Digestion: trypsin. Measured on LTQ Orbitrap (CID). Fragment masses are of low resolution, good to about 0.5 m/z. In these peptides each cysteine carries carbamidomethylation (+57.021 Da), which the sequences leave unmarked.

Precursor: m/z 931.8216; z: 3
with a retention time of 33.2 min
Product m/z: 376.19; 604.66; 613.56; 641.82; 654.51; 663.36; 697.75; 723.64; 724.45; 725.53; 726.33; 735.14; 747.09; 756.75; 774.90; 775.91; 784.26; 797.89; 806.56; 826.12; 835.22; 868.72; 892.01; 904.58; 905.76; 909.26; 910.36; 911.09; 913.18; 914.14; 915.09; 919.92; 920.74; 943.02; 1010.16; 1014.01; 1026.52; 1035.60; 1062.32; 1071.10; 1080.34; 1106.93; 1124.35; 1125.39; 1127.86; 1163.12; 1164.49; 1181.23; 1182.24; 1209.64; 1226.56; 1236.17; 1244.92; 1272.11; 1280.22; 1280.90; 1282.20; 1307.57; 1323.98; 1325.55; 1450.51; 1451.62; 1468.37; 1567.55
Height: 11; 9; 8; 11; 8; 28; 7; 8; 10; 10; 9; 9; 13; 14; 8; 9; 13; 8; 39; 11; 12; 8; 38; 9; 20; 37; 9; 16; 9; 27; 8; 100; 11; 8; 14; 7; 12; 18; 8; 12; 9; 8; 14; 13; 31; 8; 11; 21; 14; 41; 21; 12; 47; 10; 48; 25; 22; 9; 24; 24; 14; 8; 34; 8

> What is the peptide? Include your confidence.
  QRAGSIINISSVVGETGNTGQANYAASK | 98%

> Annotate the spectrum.
1280.22	b26^2
1244.92	b25^2
1209.64	b24^2
806.56	b16^2
892.01	b18^2
909.26	y9
1468.37	y15
1127.86	b23^2
663.36	b13^2
1325.55	b13
1323.98	b27^2 or y27-H2O^2
1282.20	y13
1226.56	b12
1181.23	y12
1035.60	b21^2
756.75	b15^2
1010.16	y10
1124.35	y11
1182.24	y12 13C
784.26	y16^2
1236.17	b25-H2O^2
1071.10	b22^2
1026.52	b21-H2O^2
835.22	b17^2 or y8-NH3
641.82	y13^2
376.19	y4
735.14	y15^2
1307.57	b13-H2O
910.36	y9 13C
1567.55	y16
797.89	b16-H2O^2
943.02	b19^2
613.56	b12^2

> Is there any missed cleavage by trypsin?
Uncut after R2; total 1.

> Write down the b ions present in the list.
b12, b13, b15, b16, b18, b19, b21, b22, b23, b24, b25 and b26.

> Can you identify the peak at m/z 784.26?
m/z 784.26 represents y16^2, namely the last 16 residues (VGETGNTGQANYAASK), charge 2+.

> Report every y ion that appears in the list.
y4, y9, y10, y11, y12, y13, y15 and y16.